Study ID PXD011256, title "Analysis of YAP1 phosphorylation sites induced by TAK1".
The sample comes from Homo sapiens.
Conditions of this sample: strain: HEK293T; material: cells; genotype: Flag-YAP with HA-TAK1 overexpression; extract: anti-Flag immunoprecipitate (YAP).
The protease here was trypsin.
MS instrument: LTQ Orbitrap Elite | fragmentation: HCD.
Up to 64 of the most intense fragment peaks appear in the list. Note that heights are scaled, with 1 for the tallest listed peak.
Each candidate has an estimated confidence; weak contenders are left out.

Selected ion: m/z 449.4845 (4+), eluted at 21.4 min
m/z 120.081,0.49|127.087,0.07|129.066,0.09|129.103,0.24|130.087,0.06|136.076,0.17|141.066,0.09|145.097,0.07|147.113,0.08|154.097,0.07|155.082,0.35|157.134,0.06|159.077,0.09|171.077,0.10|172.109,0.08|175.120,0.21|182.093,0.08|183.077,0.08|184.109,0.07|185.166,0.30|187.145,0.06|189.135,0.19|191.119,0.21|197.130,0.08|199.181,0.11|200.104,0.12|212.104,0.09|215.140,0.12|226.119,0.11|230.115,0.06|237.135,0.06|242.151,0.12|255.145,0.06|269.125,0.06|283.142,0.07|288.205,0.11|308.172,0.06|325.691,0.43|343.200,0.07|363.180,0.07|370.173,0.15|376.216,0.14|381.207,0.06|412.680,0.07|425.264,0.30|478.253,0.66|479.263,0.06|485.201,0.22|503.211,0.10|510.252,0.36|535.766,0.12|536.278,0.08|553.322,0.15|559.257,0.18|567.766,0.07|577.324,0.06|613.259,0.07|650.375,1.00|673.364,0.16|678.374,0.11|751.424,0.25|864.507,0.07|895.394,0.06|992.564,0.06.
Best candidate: QASTDAGTAGALTPQHVR[+14.0157]
Reliability: 90%
Other candidates: none in contention
Modified residues: methylation on R18
Monoisotopic mass: 1793.9020 Da
Matched intensity: 42%
Bonds covered: 10 of 17
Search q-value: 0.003
Organism: Homo sapiens
Fragment ions:
a(2)	172.11
b(2)-H2O	182.09
b(2)-NH3	183.08
y(1)	189.14
b(2)	200.10
AGT-H2O internal	212.10
AGT internal	230.12
GAL internal	242.15
b(3)-H2O	269.13
y(2)	288.21
y(5)²⁺	325.69
GALT internal	343.20
PQH internal	363.18
b(4)-H2O	370.17
y(6)²⁺	376.22
y(3)	425.26
b(5)-H2O	485.20
b(5)	503.21
y(4)	553.32
b(7)-H2O	613.26
y(5)	650.38
y(6)	751.42
y(7)	864.51
y(9)	992.56